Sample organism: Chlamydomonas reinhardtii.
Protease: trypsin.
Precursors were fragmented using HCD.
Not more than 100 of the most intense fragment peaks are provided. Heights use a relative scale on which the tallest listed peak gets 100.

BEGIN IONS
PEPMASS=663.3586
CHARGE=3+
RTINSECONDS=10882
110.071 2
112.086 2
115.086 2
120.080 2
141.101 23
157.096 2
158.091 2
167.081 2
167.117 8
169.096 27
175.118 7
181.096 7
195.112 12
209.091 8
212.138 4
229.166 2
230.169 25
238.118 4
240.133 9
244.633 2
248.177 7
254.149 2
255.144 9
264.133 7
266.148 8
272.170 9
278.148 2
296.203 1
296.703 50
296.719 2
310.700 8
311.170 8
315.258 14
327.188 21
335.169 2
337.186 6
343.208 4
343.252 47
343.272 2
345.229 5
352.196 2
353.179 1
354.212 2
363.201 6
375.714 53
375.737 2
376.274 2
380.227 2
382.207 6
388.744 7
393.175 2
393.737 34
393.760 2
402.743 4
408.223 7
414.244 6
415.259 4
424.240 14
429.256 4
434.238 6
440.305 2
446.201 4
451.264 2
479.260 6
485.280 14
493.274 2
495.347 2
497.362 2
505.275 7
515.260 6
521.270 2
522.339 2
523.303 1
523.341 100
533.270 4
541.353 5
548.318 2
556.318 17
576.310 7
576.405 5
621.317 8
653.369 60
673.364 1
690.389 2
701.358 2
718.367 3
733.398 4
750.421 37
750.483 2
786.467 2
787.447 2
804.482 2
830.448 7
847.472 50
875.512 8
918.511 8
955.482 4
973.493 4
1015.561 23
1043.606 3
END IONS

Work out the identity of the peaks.
523.341 -> b3-H3PO4, 653.369 -> y7, 375.714 -> y8++, 847.472 -> y9, 343.252 -> b1, 750.421 -> y8, 169.096 -> int AP, 230.169 -> whole tag, 141.101 -> int AP-CO, 1015.561 -> y11, 327.188 -> y7++, 556.318 -> y6, 315.258 -> a1, 424.240 -> y9++, 485.280 -> y5, 195.112 -> int PP, 255.144 -> y2-NH3, 272.170 -> y2, 240.133 -> int APA, 311.170 -> int PAAA, 621.317 -> b3, 918.511 -> y10, 167.117 -> int PP-CO, 875.512 -> b7-H3PO4, 266.148 -> int PAP, 175.118 -> y1, 505.275 -> int PPPAAA, 408.223 -> int PPAAA, 830.448 -> y9-NH3, 479.260 -> int PPAAAA, 382.207 -> int PAAAA, 434.238 -> int PPPAA, 363.201 -> int PAPP, 414.244 -> y4, 337.186 -> int APAP, 343.208 -> y3, 973.493 -> b7, 733.398 -> y8-NH3, 955.482 -> b7-H2O, 1043.606 -> b9-H3PO4, 718.367 -> b4, 112.086 -> R-NH3 immonium, 521.270 -> int PPSAPA, 804.482 -> b6-H3PO4, 440.305 -> b2, 158.091 -> y1-NH3, 353.179 -> int PPSA

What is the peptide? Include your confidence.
{"[TMT6plex]-LPT[Phospho]PPSAPAPPPAAAAPR": "high"}

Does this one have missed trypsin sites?
No site was missed.

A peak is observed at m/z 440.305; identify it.
m/z 440.305: b2, the first 2 residues (LP), charge 1+.